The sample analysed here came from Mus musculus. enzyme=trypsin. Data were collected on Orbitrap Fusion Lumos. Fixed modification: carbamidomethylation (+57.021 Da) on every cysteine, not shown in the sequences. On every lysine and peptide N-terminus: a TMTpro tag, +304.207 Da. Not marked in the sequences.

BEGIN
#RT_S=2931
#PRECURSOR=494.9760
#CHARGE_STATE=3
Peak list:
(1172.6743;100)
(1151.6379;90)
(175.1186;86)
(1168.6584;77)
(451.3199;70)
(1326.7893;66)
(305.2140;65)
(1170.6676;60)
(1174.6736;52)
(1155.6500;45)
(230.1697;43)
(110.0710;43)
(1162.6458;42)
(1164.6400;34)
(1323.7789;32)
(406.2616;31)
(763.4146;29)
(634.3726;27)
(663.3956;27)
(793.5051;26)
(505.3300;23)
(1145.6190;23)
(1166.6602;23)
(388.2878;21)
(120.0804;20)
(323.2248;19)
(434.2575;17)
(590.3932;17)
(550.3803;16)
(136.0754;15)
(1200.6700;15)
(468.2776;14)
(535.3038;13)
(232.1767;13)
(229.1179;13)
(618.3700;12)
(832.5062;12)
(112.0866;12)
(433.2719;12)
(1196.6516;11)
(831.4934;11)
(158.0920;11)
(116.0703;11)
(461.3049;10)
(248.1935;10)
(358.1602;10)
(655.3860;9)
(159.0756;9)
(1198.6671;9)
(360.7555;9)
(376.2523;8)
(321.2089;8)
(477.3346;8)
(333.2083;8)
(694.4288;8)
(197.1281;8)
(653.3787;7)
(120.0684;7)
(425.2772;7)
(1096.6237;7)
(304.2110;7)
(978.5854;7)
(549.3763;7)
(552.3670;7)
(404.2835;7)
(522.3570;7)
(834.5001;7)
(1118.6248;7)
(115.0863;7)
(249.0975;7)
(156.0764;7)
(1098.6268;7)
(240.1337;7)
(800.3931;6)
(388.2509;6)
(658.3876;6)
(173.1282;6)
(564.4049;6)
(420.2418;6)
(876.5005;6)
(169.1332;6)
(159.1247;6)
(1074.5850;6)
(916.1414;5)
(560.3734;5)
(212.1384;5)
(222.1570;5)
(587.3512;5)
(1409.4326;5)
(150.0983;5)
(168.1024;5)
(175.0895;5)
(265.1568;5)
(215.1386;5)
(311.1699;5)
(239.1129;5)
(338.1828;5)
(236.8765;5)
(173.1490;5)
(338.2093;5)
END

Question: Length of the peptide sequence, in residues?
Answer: 7 residues.

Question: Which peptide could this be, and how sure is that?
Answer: TVEEIKR (0.99)

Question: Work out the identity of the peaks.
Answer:
ion	m/z
imm. R-NH3	112.09
y1-NH3	158.09
y1	175.12
y2(2+)	304.21
intact tag	305.21
y3(2+)	360.76
b1	406.26
y4(2+)	425.28
a2	477.33
b2	505.33
y2-NH3	590.39
b3	634.37
b4	763.41
b5	876.50
y5	978.59